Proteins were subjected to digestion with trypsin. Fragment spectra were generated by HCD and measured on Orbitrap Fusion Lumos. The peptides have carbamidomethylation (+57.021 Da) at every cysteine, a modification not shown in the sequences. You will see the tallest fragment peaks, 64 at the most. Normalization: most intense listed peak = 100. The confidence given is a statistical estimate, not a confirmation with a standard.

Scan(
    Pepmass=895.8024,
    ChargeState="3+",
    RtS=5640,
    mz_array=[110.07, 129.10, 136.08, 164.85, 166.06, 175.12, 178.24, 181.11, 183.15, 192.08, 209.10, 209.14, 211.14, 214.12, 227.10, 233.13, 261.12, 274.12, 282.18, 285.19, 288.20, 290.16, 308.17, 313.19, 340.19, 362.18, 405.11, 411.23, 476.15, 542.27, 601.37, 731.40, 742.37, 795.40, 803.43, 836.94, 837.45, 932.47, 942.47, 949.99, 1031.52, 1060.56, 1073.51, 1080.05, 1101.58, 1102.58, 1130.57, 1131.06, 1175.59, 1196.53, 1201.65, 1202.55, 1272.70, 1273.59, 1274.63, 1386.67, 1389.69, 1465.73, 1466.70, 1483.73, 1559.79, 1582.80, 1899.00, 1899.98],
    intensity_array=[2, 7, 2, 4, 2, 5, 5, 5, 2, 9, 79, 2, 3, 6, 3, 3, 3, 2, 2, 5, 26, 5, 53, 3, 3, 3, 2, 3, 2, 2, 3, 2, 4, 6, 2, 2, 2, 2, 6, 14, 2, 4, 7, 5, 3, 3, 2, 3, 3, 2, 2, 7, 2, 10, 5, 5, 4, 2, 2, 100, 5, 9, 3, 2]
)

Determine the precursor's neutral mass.
First m/z − 1.00728, then × 3: 2684.385 Da.

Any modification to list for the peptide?
The answer is no.

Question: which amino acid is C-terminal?
Arginine (R).

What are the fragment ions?
y1 (175.12), y5 (601.37), y7 (803.43), y8 (932.47), y9 (1060.56), y10 (1175.59), y12 (1389.69), y14 (1559.79), y15 2+ (836.94), y17 2+ (949.99), y18 2+ (1031.52), y19 2+ (1080.05), y20 2+ (1130.57), b3 (214.12), b4 (313.19), a2 (129.10), a4 (285.19), immonium Y (136.08), y15 2+ M+1 (837.45), y20 2+ M+1 (1131.06)

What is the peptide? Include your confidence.
GVGVITPYPEIGIDVDKESDLELAR
Confidence: high, 98%

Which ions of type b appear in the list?
b3 and b4.